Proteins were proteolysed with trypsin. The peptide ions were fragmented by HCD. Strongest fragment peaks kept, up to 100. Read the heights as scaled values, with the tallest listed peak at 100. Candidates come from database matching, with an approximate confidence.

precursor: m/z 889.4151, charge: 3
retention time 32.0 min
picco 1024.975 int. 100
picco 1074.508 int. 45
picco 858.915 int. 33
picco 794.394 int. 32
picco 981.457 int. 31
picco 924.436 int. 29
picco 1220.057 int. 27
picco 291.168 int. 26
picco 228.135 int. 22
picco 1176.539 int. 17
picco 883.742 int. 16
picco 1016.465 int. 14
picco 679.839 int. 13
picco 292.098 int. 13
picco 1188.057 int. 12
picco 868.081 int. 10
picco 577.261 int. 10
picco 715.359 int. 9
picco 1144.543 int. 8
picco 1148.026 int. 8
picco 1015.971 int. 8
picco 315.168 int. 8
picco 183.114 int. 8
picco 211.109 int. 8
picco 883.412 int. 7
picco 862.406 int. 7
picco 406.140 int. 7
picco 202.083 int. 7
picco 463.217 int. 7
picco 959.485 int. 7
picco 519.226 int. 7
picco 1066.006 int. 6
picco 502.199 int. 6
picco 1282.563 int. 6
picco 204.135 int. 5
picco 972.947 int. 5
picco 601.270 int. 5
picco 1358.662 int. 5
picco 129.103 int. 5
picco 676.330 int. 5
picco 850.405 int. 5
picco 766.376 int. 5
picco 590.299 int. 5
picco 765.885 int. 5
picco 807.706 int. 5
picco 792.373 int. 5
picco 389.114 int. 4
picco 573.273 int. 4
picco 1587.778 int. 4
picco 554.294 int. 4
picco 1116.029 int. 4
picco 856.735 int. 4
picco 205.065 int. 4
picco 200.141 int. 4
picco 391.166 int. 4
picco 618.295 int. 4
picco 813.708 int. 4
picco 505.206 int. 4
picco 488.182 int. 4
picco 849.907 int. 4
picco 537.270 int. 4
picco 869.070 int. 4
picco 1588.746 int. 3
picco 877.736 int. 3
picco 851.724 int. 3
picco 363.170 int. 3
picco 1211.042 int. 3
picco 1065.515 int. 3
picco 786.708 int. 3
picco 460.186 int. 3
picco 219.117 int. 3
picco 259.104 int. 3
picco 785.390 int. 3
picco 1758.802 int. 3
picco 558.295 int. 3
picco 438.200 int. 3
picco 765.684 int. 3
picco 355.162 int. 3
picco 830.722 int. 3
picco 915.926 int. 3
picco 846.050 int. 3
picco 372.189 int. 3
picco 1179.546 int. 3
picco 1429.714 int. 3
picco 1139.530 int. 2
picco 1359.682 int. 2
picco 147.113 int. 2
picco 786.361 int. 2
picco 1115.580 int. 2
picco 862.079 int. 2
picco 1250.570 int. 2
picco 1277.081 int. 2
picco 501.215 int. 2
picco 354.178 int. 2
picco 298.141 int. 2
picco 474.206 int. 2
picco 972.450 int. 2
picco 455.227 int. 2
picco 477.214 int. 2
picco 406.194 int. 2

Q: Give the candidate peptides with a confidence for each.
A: LNSGM[Oxidation]VSNMEGTAGGERPSVVNGDSGK
Probability correct: 99%

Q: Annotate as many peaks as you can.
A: 129.103 = y1-H2O; 147.113 = y1; 200.141 = a2; 202.083 = int(NS); 204.135 = y2; 205.065 = int(GM[Oxidation]); 211.109 = b2-NH3; 228.135 = b2; 259.104 = int(NSG); 291.168 = y3; 292.098 = int(SGM[Oxidation]); 298.141 = b3-NH3; 315.168 = b3; 354.178 = b4-H2O; 355.162 = b4-NH3; 372.189 = b4; 391.166 = int(SGM[Oxidation]V); 406.140 = int(NSGM[Oxidation]); 406.194 = y4; 455.227 = b5-CH4SO; 463.217 = y5; 501.215 = b5-H2O; 502.199 = b5-NH3; 519.226 = b5; 554.294 = b6-CH4SO; 558.295 = y11++; 577.261 = y6; 590.299 = a6; 601.270 = b6-NH3; 618.295 = b6; 676.330 = y7; 679.839 = y14++; 715.359 = y15++; 765.885 = y16++; 785.390 = y17-H2O++; 794.394 = y17++; 813.708 = y25+++; 849.907 = y18-H2O++; 850.405 = y18-NH3++; 851.724 = y26+++; 858.915 = y18++; 868.081 = precursor-CH4SO+++; 883.412 = precursor-H2O+++; 883.742 = precursor-NH3+++; 915.926 = y19-NH3++; 924.436 = y19++; 959.485 = y10; 972.450 = y20-H2O++; 972.947 = y20-NH3++; 981.457 = y20++; 1015.971 = y21-H2O++; 1016.465 = y21-NH3++; 1024.975 = y21++; 1074.508 = y22++; 1115.580 = y11; 1116.029 = y23-CH4SO++; 1144.543 = y24-CH4SO++; 1148.026 = y23++; 1176.539 = y24++; 1188.057 = y25-CH4SO++; 1211.042 = y25-H2O++; 1220.057 = y25++; 1277.081 = y26++; 1358.662 = y14; 1429.714 = y15; 1587.778 = y17